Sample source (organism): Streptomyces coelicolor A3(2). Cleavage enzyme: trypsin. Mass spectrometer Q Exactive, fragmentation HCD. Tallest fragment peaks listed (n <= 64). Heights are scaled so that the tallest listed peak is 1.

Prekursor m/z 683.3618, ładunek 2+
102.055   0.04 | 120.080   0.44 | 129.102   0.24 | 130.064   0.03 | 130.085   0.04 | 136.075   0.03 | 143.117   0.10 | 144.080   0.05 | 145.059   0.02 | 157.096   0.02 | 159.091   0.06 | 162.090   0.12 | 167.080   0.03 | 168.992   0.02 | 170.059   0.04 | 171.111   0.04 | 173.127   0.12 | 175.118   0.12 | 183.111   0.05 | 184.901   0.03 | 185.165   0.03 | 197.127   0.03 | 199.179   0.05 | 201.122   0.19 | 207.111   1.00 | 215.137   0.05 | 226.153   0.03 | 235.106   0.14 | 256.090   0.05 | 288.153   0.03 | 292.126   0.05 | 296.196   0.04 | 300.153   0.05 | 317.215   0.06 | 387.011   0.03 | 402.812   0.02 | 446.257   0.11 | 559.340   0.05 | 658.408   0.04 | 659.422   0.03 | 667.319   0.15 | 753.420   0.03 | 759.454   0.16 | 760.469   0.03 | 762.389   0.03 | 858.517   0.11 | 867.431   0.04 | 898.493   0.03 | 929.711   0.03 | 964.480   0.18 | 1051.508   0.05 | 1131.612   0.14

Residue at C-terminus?
Lysine [K].

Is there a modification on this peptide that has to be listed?
No, none.

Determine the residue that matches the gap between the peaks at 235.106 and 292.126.
Subtraction gives 57.020, which matches the residue mass of glycine (G) (57.021).

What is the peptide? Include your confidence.
SFGSEVTVIEGLK
Estimated confidence: 0.99

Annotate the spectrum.
- 317.215: y3
- 446.257: y4
- 559.340: y5
- 658.408: y6
- 759.454: y7
- 858.517: y8
- 1131.612: y11
- 235.106: b2
- 292.126: b3
- 129.102: y1-18
- 130.085: y1-17
- 207.111: a2
- 143.117: int GL-28
- 145.059: int GS
- 171.111: int GL
- 173.127: int VT-28
- 183.111: int VT-18
- 201.122: int VT
- 300.153: int IEG
- 102.055: Imm-E
- 120.080: Imm-F

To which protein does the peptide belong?
Dihydrolipoyl dehydrogenase (pdhL, Q9S2Q6), residues 217 to 229.